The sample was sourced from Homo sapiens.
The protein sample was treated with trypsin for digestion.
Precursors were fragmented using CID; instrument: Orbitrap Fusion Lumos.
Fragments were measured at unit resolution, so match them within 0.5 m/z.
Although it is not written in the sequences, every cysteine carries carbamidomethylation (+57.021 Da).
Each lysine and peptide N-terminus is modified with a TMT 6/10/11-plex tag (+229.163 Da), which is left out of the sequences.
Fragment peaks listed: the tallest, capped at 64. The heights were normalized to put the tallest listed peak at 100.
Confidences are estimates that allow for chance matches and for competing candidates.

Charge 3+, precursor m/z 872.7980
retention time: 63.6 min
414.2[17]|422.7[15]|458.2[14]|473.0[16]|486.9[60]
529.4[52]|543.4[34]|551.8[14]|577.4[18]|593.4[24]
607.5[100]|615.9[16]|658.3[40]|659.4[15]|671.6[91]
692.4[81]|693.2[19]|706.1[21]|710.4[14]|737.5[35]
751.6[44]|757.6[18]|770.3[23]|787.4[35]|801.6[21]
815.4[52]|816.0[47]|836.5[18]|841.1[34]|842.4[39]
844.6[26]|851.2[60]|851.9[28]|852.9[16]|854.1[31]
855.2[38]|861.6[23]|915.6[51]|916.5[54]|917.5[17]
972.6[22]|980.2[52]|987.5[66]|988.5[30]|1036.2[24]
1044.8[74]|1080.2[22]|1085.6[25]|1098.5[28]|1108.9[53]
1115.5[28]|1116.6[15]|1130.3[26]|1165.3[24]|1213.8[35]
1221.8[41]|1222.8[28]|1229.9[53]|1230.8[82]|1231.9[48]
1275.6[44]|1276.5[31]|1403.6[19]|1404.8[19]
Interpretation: QKEQLQQCQAEEEAGLLR
P(correct): 99%
Calculated mass: 2615.3743 Da
Mass error: -0.8 ppm
Bonds covered: 16 of 17
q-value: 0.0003
Source protein: Serine/threonine-protein kinase TAO2 (TAOK2, Q9UL54)
Species: Homo sapiens
Annotated peaks: 422.7 [b3^2] | 458.2 [y4] | 486.9 [b4^2] | 529.4 [y5] | 543.4 [b5^2] | 607.5 [b6^2] | 658.3 [y6] | 659.4 [y6 isotope] | 671.6 [b7^2] | 751.6 [b8^2] | 757.6 [y13-H2O^2] | 787.4 [y7] | 815.4 [b9^2] | 844.6 [b3] | 851.2 [b10^2] | 915.6 [b11^2] | 916.5 [y8] | 917.5 [y8 isotope] | 972.6 [b4] | 980.2 [b12^2] | 987.5 [y9] | 988.5 [y9 isotope] | 1044.8 [b13^2] | 1080.2 [b14^2] | 1085.6 [b5] | 1108.9 [b15^2] | 1115.5 [y10] | 1116.6 [y10 isotope] | 1130.3 [y17^2] | 1165.3 [b16^2] | 1213.8 [b6] | 1221.8 [b17^2] | 1275.6 [y11] | 1276.5 [y11 isotope] | 1403.6 [y12] | 1404.8 [y12 isotope]